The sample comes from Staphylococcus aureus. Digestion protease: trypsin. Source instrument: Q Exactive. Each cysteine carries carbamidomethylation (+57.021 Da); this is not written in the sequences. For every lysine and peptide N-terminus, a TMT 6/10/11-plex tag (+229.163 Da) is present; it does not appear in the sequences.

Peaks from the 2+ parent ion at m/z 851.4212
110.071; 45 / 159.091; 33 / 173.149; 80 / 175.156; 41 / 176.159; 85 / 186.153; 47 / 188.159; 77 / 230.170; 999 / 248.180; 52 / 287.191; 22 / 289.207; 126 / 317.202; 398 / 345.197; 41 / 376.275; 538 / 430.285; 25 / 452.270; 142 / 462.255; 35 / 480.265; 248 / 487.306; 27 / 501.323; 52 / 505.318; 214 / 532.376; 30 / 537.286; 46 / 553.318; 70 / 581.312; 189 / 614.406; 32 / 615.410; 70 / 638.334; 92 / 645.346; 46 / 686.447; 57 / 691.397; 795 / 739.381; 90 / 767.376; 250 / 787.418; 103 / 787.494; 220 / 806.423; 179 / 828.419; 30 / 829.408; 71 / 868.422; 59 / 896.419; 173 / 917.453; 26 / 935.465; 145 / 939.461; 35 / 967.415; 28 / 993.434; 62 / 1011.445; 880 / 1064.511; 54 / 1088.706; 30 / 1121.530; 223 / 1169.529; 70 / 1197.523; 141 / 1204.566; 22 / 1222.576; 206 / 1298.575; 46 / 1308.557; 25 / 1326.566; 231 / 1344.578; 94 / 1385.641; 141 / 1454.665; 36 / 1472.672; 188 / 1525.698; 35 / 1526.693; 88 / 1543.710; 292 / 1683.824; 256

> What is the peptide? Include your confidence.
SYTGEEDWEK
Reliability: 99%
Close rivals: -

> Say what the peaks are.
159.091 (imm(W)), 230.170 (cleaved tag), 289.207 (a_1), 317.202 (b_1), 376.275 (y_1), 452.270 (a_2), 462.255 (b_2-H2O), 480.265 (b_2), 487.306 (y_2-H2O), 505.318 (y_2), 553.318 (a_3), 581.312 (b_3), 638.334 (b_4), 691.397 (y_3), 739.381 (a_5), 767.376 (b_5), 806.423 (y_4), 868.422 (a_6), 896.419 (b_6), 917.453 (y_5-H2O), 935.465 (y_5), 993.434 (b_7-H2O), 1011.445 (b_7), 1064.511 (y_6), 1121.530 (y_7), 1169.529 (a_8), 1197.523 (b_8), 1204.566 (y_8-H2O), 1222.576 (y_8), 1298.575 (a_9), 1308.557 (b_9-H2O), 1326.566 (b_9), 1385.641 (y_9)

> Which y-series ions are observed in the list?
y1, y2, y3, y4, y5, y6, y7, y8 and y9.

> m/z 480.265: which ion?
mz=480.265; ion=b_2; description=the first 2 residues (SY), charge 1+

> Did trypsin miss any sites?
None were missed.